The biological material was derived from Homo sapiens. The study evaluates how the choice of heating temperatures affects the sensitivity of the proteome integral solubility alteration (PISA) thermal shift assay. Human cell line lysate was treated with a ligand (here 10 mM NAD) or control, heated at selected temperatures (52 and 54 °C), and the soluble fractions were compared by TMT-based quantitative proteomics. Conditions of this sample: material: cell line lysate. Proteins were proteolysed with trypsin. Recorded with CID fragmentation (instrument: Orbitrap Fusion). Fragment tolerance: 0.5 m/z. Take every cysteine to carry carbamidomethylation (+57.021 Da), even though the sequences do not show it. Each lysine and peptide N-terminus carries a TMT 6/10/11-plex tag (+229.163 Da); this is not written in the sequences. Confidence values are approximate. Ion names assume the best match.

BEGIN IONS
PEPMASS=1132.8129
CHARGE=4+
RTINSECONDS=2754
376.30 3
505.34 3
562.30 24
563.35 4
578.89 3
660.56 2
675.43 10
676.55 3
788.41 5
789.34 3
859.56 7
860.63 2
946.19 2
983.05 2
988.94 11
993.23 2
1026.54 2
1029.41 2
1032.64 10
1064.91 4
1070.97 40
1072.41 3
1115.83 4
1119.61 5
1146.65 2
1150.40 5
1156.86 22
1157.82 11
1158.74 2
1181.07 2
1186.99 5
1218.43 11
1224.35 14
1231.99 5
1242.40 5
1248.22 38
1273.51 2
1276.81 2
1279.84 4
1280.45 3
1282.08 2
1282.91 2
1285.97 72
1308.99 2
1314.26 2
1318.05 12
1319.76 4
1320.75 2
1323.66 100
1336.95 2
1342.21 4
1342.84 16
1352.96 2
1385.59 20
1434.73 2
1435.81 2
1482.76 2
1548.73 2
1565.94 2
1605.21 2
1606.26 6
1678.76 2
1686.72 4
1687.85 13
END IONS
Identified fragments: y1 +K = 376.30; y2 +E = 505.34; y3 +G = 562.30; y4 +L = 675.43; y5 +L = 788.41; y6 +A = 859.56; y9 +PSL = 1156.86; y9(2+) = 578.89; y10 +Y = 1319.76; y10(2+) = 660.56; y11 +D = 1434.73; y12 +M = 1565.94; y18(2+) = 1115.83; b9 = 1146.65; b16(2+) = 993.23; b22(2+) = 1318.05; b25(3+) +SNQ = 988.94; b26(3+) +M = 1032.64; b27(3+) +D = 1070.97; b28(2+) +Y = 1686.72; b31(3+) +PSL = 1224.35; y3 M+1 = 563.35; y4 M+1 = 676.55; y6 M+1 = 860.63; y9 M+1 = 1157.82; y10 M+1 = 1320.75; y11 M+1 = 1435.81
ID: LGGLVQPHDGQCHLNEANEYTASNQMDYPSLALLGEK
Assignment confidence: 99%
Molecular formula: C190[13C]8H309N51[15N]2O64S2
Mass error: +0.5 ppm
Backbone bonds with an ion: 14 of 36
Protein match: Integrin beta-5 (ITGB5, P18084)
Position in protein: 289-325
Species: Homo sapiens
Observed mass: 4527.222 Da